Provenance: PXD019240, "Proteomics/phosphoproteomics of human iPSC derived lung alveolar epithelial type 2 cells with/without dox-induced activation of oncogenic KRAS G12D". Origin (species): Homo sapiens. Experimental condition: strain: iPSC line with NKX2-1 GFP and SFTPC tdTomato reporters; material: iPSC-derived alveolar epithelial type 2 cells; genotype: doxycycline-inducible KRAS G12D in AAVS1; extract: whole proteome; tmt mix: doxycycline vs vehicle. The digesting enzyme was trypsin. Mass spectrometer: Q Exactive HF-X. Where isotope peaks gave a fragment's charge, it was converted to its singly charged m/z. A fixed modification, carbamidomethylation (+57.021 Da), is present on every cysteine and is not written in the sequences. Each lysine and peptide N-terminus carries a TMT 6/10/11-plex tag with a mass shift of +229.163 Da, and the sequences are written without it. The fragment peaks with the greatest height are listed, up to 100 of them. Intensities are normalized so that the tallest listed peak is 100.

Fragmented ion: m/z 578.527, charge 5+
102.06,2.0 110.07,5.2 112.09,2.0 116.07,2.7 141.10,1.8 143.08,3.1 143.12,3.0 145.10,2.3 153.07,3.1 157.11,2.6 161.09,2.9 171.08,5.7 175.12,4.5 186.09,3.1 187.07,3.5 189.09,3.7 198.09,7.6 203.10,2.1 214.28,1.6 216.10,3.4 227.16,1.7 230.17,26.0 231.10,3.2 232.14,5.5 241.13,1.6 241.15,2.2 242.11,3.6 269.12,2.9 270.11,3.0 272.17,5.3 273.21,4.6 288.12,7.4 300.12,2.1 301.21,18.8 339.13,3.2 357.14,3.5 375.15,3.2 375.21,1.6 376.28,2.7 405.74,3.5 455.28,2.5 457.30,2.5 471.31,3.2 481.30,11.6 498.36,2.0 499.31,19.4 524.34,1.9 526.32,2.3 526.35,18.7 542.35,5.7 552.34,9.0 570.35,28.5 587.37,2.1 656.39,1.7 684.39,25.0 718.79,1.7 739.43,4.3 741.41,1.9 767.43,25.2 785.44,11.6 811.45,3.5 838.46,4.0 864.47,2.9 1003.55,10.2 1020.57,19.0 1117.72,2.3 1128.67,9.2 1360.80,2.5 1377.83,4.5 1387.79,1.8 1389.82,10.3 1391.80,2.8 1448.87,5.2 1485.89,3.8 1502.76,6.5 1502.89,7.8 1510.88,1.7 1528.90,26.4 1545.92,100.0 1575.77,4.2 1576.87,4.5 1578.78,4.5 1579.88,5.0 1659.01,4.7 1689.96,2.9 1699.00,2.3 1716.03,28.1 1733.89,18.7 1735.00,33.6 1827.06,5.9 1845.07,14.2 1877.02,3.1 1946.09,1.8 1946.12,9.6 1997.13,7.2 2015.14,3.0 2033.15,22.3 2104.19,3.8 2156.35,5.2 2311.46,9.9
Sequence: APTANTASTEGLPAKPGSHTLRPR (confident, 99%)
PTMs: only the fixed ones
Molecular formula: C119[13C]8H212N36[15N]2O38
Monoisotopic mass: 2887.6034 Da
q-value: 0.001
From protein: Serine/threonine-protein kinase MRCK gamma (CDC42BPG, Q6DT37)
Measured neutral mass: 2887.599 Da
Peaks accounted for: 175.12 is y1, 272.17 is y2, 1020.57 is y9, 1377.83 is y10, 1448.87 is y11, 1545.92 is y12, 1659.01 is y13, 1716.03 is y14, 1845.07 is y15, 1946.12 is y16, 2033.15 is y17, 2104.19 is y18, 301.21 is b1, 499.31 is b3, 570.35 is b4, 684.39 is b5, 785.44 is b6, 157.11 is y1-H2O, 1003.55 is y9-NH3, 1360.80 is y10-NH3, 1528.90 is y12-NH3, 1699.00 is y14-NH3, 1827.06 is y15-H2O, 2015.14 is y17-H2O, 481.30 is b3-H2O, 552.34 is b4-H2O, 767.43 is b6-H2O, 838.46 is b7-H2O, 273.21 is a1, 471.31 is a3, 542.35 is a4, 656.39 is a5, 161.09 is int. ST-CO, 171.08 is int. ST-H2O, 186.09 is int. AN, 187.07 is int. EG, 189.09 is int. ST, 198.09 is int. NT-H2O, 203.10 is int. TE-CO, 216.10 is int. NT, 231.10 is int. TE, 242.11 is int. PGS, 270.11 is int. TEG-H2O, 288.12 is int. TEG, 375.15 is int. STEG, 526.35 is int. PAK, 102.06 is Imm-E, 110.07 is Imm-H, 112.09 is Imm-R-NH3, 230.17 is tag ion